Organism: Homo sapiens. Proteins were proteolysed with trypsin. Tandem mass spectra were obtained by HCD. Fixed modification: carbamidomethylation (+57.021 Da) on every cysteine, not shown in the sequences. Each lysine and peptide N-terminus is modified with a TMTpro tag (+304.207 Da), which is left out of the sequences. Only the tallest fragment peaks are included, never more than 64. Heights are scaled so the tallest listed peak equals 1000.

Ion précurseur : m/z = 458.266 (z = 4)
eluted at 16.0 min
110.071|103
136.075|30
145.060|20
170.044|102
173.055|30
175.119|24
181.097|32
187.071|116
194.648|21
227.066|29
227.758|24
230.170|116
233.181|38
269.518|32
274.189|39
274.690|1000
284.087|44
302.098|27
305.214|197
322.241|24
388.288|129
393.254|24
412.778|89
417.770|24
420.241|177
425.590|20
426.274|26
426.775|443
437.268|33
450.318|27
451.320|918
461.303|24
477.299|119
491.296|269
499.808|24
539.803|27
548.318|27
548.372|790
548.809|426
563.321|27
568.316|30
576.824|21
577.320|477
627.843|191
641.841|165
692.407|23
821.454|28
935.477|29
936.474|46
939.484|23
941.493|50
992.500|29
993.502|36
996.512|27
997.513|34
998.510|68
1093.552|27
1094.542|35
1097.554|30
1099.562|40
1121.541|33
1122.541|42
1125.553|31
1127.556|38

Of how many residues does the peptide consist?
It has 8 residues.

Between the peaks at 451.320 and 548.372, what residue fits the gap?
Observed 97.052, residue mass 97.053, matched to proline (P).

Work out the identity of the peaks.
145.060 -> int(DG-CO) | 173.055 -> int(DG) | 187.071 -> int(GE) | 274.690 -> y2²⁺ | 284.087 -> int(EDG-H2O) | 302.098 -> int(EDG) | 305.214 -> cleaved tag | 417.770 -> b2-H2O²⁺ | 420.241 -> b1 | 426.775 -> b2²⁺ | 451.320 -> y1 | 491.296 -> b3²⁺ | 539.803 -> b4-H2O²⁺ | 548.372 -> y2 | 548.809 -> b4²⁺ | 568.316 -> b5-H2O²⁺ | 577.320 -> b5²⁺ | 641.841 -> b6²⁺

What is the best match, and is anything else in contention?
DKEDGEPK [confident]

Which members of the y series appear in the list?
y1 and y2.

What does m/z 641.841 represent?
Peak m/z 641.841 -> b6²⁺: the first 6 residues (DKEDGE), charge 2+.